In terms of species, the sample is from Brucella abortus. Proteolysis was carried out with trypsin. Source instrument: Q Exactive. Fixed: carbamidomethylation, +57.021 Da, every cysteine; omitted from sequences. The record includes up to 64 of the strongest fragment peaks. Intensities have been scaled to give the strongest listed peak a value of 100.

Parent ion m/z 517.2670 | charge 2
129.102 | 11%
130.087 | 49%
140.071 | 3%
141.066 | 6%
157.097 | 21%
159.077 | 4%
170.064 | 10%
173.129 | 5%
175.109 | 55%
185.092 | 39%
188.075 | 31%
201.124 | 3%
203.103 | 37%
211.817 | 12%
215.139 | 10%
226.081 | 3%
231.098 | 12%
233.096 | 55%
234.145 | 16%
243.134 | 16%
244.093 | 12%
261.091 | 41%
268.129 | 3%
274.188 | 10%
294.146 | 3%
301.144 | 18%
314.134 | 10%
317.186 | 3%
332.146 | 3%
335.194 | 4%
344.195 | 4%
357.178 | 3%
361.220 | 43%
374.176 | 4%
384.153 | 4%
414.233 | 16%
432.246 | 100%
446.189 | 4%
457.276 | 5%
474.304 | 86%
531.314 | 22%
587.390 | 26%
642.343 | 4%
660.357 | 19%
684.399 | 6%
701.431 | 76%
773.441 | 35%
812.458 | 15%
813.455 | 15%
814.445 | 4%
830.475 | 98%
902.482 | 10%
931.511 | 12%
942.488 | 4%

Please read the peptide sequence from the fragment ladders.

The precursor has m/z 517.2670 and charge 2+, which gives a neutral mass of 1032.519 Da.

y series, C-terminal residue first, counted from water plus a proton (19.018):
y2 234.145: +215.127 = a gap that may be K + S (this step gives no order)
y3 335.194: +101.049 = T
y4 432.246: +97.052 = P
y5 531.314: +99.068 = V
y6 660.357: +129.043 = E
y7 773.441: +113.084 = L/I
y8 902.482: +129.041 = E
Subtracting the last y ion from MH+: 131.04 = M

b ladder (N-terminus first), start = proton (1.007):
b2 261.091: +260.084 = a gap that may be E + M (this step gives no order)
b3 374.176: +113.085 = L/I

Together the steps give MELEVPT<gap 215.127>, with each open stretch written as its mass. L is written for L/I.

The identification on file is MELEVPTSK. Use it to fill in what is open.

215.127 Da is SK, whose residues add up to 215.127.
Peptide mass: 1032.516 Da (calculated).

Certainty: 0.99
Peak annotations:
234.145	y2
335.194	y3
432.246	y4
531.314	y5
660.357	y6
773.441	y7
902.482	y8
261.091	b2
374.176	b3
129.102	y1-18
130.087	y1-17
317.186	y3-18
414.233	y4-18
642.343	y6-18
233.096	a2
Further peaks fit a co-eluting peptide: TTENILSVR, charge 2, m/z 516.79; its peaks: b2 203.103, y2 274.188, b3 332.146, y3 361.220, b4 446.189, y4 474.304, y5 587.390, y6 701.431, y7 830.475